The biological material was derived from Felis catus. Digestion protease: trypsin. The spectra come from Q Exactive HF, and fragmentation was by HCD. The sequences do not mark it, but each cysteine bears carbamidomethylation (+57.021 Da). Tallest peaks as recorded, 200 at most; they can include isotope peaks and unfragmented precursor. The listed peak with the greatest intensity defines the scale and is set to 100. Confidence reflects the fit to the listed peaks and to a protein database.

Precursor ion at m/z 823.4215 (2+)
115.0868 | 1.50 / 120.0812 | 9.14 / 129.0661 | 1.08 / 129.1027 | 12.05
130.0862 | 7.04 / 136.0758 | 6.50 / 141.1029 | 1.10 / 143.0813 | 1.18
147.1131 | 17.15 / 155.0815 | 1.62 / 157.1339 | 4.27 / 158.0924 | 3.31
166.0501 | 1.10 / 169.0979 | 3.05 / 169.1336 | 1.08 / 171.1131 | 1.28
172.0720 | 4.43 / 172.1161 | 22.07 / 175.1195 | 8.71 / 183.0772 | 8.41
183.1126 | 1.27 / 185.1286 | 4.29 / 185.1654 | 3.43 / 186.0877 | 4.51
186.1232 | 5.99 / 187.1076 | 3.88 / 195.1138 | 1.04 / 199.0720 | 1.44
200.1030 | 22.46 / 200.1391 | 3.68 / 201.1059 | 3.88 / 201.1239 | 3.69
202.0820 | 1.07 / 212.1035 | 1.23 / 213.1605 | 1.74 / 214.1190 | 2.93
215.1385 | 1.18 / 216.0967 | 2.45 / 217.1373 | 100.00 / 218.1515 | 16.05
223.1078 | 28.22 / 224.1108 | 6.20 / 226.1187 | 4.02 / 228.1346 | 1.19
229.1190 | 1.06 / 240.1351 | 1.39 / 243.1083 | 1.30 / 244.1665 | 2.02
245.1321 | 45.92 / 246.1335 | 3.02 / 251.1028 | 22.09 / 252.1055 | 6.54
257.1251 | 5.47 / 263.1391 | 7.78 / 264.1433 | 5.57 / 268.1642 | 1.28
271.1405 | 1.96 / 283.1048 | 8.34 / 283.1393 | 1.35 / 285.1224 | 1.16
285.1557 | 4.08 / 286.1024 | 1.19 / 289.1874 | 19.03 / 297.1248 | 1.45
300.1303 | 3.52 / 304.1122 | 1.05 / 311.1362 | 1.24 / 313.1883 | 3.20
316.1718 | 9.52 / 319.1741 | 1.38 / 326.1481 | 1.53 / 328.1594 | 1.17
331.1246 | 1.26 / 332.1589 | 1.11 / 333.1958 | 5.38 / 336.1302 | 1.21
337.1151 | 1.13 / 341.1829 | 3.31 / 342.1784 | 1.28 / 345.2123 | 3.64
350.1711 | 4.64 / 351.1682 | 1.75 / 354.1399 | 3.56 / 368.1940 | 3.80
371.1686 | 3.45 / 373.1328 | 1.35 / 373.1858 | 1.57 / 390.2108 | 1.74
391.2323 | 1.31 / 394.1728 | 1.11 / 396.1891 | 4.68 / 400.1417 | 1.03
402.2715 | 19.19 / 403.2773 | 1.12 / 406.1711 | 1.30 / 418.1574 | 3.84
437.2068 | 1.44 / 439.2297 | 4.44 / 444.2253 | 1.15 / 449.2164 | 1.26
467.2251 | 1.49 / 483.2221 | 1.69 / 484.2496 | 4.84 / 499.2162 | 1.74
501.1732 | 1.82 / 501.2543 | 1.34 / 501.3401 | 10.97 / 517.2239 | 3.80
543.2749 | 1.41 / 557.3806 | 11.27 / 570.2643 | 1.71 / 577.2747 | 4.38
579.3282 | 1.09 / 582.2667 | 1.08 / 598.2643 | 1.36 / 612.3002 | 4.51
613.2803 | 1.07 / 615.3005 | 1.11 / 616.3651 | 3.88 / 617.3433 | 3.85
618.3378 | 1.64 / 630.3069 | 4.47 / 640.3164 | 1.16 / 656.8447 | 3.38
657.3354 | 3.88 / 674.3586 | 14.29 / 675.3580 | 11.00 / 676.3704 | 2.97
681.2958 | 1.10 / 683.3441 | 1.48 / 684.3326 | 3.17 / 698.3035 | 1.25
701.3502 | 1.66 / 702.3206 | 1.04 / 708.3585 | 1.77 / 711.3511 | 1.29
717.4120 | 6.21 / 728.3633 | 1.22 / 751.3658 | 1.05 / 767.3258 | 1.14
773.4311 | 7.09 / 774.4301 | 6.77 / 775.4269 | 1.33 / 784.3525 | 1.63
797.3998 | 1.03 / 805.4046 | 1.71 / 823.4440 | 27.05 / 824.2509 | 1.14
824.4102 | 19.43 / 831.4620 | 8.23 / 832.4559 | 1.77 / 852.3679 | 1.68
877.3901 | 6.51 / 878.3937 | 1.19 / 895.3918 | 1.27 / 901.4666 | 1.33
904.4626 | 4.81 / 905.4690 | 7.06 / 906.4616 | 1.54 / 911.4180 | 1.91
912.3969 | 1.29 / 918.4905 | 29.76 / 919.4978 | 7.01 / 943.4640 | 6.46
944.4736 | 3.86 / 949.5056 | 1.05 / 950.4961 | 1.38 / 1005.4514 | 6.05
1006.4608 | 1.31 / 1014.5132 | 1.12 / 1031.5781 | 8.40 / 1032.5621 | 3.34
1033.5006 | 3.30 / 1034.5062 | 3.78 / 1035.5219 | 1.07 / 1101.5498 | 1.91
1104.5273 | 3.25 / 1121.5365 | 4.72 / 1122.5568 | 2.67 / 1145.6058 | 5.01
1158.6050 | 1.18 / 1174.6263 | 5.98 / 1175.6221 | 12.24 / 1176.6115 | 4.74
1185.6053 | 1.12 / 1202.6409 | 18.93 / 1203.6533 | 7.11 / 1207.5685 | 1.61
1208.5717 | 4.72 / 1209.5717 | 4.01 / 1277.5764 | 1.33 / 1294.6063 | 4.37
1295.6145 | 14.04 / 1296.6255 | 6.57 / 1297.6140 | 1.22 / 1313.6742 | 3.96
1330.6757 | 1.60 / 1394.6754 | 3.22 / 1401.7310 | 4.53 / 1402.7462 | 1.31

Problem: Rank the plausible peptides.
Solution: MIAQGNLSNTDVLAAK [probable, 90%]

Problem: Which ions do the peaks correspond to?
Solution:
- internal-AA-CO, 115.0868
- y1-H2O, 129.1027
- y1-NH3, 130.0862
- internal-AA, 143.0813
- y1, 147.1131
- internal-IA-CO, 157.1339
- internal-QG-CO, 158.0924
- internal-GN, 172.0720
- internal-IA, 185.1286
- internal-VL-CO, 185.1654
- internal-QG, 186.0877
- internal-AQ, 200.1030
- y2-H2O, 200.1391
- internal-AQ 13C, 201.1059
- y2-NH3, 201.1239
- internal-SN, 202.0820
- internal-VL, 213.1605
- internal-NT, 216.0967
- a2, 217.1373
- y2, 218.1515
- internal-NL, 228.1346
- b2, 245.1321
- b2 13C, 246.1335
- internal-AQG, 257.1251
- internal-GNL, 285.1557
- y3, 289.1874
- internal-QGN, 300.1303
- internal-IAQ, 313.1883
- b3, 316.1718
- internal-NTD, 331.1246
- internal-AQGN, 371.1686
- y4, 402.2715
- y4 13C, 403.2773
- internal-SNTD, 418.1574
- b4, 444.2253
- b5, 501.2543
- y5, 501.3401
- b6-NH3, 598.2643
- b6, 615.3005
- y6, 616.3651
- y13-H2O++, 656.8447
- y13-NH3++, 657.3354
- b7-NH3, 711.3511
- y7, 717.4120
- b7, 728.3633
- b8-H2O, 797.3998
- y8, 831.4620
- y9-NH3, 901.4666
- y9, 918.4905
- y9 13C, 919.4978
- y10, 1031.5781
- y11, 1145.6058
- y12-NH3, 1185.6053
- y12, 1202.6409
- y12 13C, 1203.6533
- y13-NH3, 1313.6742
- y13, 1330.6757
- y14, 1401.7310
- y14 13C, 1402.7462

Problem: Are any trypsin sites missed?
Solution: There are none.

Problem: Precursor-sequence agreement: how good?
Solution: m/z (calc) = 823.4325; error = -13.4 ppm.

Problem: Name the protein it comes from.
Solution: Ubiquinol-cytochrome c reductase core protein 2 (UQCRC2, A0ABI7YQ76), residues 360 to 375.

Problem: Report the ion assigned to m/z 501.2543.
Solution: m/z 501.2543 is identified as b5, representing the first 5 residues (MIAQG), charge 1+.